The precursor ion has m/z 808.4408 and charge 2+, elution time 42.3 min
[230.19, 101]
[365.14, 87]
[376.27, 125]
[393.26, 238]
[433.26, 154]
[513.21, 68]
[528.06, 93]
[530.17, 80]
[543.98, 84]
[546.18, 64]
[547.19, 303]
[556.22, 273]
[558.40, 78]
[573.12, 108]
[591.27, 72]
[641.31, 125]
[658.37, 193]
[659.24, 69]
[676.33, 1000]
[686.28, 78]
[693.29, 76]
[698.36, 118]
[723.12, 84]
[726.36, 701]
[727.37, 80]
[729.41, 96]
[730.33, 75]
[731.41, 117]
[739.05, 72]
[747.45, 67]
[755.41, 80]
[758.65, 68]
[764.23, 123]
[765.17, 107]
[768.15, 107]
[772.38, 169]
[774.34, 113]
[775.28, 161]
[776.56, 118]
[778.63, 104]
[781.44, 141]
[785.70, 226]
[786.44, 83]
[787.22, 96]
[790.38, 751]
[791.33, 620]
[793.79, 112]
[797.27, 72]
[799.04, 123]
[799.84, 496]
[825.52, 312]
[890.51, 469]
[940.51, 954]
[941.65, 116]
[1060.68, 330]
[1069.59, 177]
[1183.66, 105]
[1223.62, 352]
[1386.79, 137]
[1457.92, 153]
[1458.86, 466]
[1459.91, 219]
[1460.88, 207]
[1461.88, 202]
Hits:
#1 (tmt)-YYK(ac)VDENGK(tmt): confident
Mass error: +0.7 ppm | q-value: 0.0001 | From protein: Ubiquitin-ribosomal protein eS31 fusion protein (RPS27A, P62979) | Protein's organism: Homo sapiens | Order not fixed by the main ion series: none
Fragment matches: {"y4": 676.33, "b5": 940.51, "b3": 726.36, "p-H2O++": 799.84, "y6": 890.51, "y8": 1223.62, "y7": 1060.68, "b4": 825.52, "y3": 547.19, "b2": 556.22, "b1": 393.26, "y4-H2O": 658.37, "b6": 1069.59, "y2": 433.26, "y1": 376.27, "a3": 698.36, "b5 13C": 941.65, "y5-NH3": 774.34, "b7": 1183.66, "a1": 365.14, "b3 13C": 727.37, "y3-NH3": 530.17}

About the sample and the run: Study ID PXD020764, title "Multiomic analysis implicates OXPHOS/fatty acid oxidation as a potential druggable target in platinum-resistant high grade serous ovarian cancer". Species: Homo sapiens. Digestion: trypsin. Data were collected with CID fragmentation on Orbitrap Fusion. Fragment m/z values are accurate only to about 0.5.